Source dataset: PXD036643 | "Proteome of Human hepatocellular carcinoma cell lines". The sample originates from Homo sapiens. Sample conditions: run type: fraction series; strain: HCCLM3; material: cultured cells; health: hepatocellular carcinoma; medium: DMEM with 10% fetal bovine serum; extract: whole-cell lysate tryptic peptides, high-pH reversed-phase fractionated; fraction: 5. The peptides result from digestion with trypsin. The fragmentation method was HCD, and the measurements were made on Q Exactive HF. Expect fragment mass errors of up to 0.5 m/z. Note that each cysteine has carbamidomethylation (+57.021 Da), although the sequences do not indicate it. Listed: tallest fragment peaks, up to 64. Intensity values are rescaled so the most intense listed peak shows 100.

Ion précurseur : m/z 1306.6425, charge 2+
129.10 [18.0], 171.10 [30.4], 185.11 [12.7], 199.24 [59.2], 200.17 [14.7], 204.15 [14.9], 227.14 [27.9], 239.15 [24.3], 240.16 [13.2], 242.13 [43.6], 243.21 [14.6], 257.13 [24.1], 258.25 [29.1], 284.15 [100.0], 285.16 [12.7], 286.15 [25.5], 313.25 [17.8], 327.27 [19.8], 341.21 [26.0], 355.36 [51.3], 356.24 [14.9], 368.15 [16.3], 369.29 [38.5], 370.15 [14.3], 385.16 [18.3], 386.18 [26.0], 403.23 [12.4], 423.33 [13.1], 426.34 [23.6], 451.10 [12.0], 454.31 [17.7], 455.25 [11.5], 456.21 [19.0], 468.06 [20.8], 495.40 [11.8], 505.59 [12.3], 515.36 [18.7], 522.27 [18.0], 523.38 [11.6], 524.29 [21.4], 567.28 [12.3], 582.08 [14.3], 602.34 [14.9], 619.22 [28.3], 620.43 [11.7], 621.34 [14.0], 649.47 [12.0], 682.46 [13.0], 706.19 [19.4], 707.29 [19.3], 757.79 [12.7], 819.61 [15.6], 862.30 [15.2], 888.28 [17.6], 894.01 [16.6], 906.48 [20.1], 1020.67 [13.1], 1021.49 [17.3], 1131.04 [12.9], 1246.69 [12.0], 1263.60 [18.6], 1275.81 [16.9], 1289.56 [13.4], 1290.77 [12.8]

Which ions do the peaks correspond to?
129.10 = y1-H2O; 199.24 = a2; 227.14 = b2; 257.13 = y2-H2O; 284.15 = b3; 369.29 = a4; 385.16 = y3-H2O; 386.18 = y3-NH3; 403.23 = y3; 468.06 = b5; 567.28 = b6; 619.22 = y5; 682.46 = b7; 706.19 = y6; 819.61 = y7; 906.48 = y8; 1020.67 = y9; 1263.60 = y11

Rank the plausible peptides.
LIGLAVDYFDGGKDQNSLSSEQQK
P(correct): 99%

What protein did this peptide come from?
Lysophospholipid acyltransferase 5 (LPCAT3, Q6P1A2), residues 152 to 175.

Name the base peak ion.
The peak at m/z 284.15 comes from b3, that is, the first 3 residues (LIG), charge 1+.

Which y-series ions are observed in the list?
y3, y5, y6, y7, y8, y9 and y11.

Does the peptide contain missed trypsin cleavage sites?
Missed cleavage count: 1; located after K13.